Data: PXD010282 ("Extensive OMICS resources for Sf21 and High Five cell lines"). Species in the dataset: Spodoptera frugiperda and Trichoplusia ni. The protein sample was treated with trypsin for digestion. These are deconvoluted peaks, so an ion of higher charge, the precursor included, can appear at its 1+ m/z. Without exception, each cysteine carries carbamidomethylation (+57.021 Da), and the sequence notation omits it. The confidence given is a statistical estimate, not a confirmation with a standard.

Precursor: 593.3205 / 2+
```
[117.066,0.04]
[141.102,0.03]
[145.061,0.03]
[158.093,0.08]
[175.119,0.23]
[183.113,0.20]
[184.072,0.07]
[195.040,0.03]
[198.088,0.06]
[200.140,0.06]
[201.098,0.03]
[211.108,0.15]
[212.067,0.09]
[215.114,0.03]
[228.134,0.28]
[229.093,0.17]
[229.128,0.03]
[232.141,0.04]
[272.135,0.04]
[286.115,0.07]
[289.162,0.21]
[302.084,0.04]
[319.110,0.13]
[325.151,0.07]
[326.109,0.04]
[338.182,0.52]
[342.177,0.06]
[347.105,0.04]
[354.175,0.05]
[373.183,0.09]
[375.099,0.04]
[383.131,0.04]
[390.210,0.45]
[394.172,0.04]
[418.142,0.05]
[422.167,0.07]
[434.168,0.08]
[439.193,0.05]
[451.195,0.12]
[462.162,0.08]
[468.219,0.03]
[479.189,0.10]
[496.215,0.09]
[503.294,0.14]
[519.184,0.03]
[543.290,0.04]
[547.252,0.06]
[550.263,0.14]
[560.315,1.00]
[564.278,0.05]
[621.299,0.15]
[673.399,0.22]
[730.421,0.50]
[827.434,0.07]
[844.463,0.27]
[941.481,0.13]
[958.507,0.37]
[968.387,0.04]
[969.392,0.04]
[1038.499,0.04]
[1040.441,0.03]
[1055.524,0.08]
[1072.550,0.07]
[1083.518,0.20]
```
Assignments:
175.119 y1 +R
232.141 y2 +G
289.162 y3 +G
390.210 y4 +T
503.294 y5 +I
560.315 y6 +G
673.399 y7 +L
730.421 y8 +G
844.463 y9 +N
958.507 y10 +N
1072.550 y11 +N
228.134 b2 +LN
342.177 b3 +N
158.093 y1-NH3
215.114 y2-NH3
272.135 y3-NH3
373.183 y4-NH3
543.290 y6-NH3
827.434 y9-NH3
941.481 y10-NH3
1055.524 y11-NH3
211.108 b2-NH3
325.151 b3-NH3
439.193 b4-NH3
496.215 b5-NH3
200.140 a2
201.098 internal NN-CO
229.093 internal NN
286.115 internal NNG
First choice: LNNNGLGITGGR [very high]
Modifications: none
Calculated mass: 1184.6262 Da
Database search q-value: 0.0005